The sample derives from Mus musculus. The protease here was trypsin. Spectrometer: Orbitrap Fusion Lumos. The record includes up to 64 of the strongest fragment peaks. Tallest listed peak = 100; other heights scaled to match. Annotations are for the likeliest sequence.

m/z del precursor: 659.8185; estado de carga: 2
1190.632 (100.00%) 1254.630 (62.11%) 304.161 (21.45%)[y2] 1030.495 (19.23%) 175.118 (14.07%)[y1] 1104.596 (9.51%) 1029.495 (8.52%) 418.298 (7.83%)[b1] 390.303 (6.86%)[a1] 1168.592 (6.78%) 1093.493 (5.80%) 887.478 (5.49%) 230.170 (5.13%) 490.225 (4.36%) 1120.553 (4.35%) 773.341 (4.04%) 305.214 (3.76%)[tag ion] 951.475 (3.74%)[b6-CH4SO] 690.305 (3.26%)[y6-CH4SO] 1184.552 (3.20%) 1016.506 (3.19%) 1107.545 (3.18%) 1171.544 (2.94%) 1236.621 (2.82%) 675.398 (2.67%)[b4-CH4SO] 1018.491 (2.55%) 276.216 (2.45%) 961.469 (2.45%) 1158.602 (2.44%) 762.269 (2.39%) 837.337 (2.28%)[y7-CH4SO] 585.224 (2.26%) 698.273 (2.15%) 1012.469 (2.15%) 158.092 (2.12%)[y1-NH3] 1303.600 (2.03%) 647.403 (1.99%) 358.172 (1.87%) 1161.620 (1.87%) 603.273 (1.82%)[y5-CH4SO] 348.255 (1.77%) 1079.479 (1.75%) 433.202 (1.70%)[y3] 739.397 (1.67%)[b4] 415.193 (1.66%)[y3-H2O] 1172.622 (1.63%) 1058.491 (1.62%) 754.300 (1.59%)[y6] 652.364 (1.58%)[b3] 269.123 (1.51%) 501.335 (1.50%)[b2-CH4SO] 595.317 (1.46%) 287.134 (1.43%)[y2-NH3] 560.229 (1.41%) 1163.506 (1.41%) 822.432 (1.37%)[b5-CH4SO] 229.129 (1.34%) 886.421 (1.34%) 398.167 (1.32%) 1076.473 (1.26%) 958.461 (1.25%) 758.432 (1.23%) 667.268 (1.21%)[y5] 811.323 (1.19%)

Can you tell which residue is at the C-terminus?
R, that is, arginine.

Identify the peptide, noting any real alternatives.
(tmtpro)-LM(ox)SSM(ox)EER (confidence 0.99)

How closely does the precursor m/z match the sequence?
The calculated m/z is 659.8187, so the error is -0.4 ppm.

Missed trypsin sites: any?
Zero.